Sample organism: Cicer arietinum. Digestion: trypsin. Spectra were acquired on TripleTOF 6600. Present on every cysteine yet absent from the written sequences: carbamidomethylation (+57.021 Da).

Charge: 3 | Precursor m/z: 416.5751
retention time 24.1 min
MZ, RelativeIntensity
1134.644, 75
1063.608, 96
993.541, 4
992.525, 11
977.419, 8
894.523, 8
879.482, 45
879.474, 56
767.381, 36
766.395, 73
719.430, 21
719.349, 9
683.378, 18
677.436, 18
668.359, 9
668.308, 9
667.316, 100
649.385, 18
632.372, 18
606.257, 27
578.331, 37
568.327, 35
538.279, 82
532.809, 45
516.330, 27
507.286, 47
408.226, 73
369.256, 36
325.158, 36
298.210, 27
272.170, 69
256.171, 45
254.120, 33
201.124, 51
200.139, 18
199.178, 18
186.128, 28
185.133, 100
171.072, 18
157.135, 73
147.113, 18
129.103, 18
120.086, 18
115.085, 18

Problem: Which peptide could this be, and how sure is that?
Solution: {"LAALLVEHEPR": "confident"}

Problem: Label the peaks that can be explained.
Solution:
ion	m/z
b2	185.13
y5	667.32
y9	1063.61
y4	538.28
y10	1134.64
a2	157.14
y6	766.40
y2	272.17
y7	879.47
b3	256.17
b4	369.26
y5-18(2+)	325.16

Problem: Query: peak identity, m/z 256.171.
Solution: m/z 256.171 = b3; the first 3 residues (LAA), charge 1+.

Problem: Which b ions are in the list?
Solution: b2, b3 and b4.